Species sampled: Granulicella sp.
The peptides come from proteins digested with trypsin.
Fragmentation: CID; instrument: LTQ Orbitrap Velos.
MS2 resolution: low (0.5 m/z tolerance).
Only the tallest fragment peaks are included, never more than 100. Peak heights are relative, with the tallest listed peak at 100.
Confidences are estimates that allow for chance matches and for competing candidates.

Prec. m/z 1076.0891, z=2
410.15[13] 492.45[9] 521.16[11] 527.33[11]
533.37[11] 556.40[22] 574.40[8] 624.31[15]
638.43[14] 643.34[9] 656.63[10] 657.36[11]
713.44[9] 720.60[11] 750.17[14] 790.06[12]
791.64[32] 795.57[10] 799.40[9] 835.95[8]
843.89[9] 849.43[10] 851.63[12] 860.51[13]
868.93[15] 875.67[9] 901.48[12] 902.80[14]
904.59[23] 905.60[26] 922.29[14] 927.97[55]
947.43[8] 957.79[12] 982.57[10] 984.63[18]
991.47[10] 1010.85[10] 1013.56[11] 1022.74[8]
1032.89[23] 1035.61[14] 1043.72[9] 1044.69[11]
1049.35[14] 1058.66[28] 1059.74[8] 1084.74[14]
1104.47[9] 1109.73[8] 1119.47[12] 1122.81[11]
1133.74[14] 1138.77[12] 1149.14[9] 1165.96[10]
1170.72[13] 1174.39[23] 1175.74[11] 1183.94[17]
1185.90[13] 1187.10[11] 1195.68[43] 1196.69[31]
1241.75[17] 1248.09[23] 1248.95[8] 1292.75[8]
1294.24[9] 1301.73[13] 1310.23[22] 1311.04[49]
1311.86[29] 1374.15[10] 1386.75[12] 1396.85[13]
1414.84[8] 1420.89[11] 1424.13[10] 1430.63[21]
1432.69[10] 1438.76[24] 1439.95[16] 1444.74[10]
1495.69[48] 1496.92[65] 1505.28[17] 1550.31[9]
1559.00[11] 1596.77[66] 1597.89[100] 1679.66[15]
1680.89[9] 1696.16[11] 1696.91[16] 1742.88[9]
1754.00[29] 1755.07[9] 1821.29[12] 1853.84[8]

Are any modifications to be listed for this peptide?
No reportable modification.

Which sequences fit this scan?
- ALITGVTGQDGAYLAEFLLAK (prob. 0.99)

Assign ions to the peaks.
| m/z | ion |
|---|---|
| 527.33 | a6 |
| 574.40 | y5-NH3 |
| 638.43 | b7-H2O |
| 713.44 | b8 |
| 720.60 | y6 |
| 791.64 | y7 |
| 904.59 | y8 |
| 927.97 | y18++ |
| 1013.56 | b11 |
| 1084.74 | b12 |
| 1138.77 | y10 |
| 1195.68 | y11 |
| 1196.69 | y11 13C |
| 1311.04 | y12 |
| 1311.86 | y12 13C |
| 1438.76 | y13 |
| 1439.95 | y13 13C |
| 1495.69 | y14 |
| 1596.77 | y15 |
| 1853.84 | y18 |

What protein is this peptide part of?
GDP-mannose 4,6-dehydratase (gmd, A0A7W7ZAH1, Granulicella aggregans), residues 4 to 24; number of other genes with the same peptide: 1.

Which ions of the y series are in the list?
y6, y7, y8, y10, y11, y12, y13, y14, y15 and y18.

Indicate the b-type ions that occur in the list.
b8, b11 and b12.

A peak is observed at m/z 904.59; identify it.
The peak at m/z 904.59 is assigned to y8, which represents the last 8 residues (LAEFLLAK), charge 1+.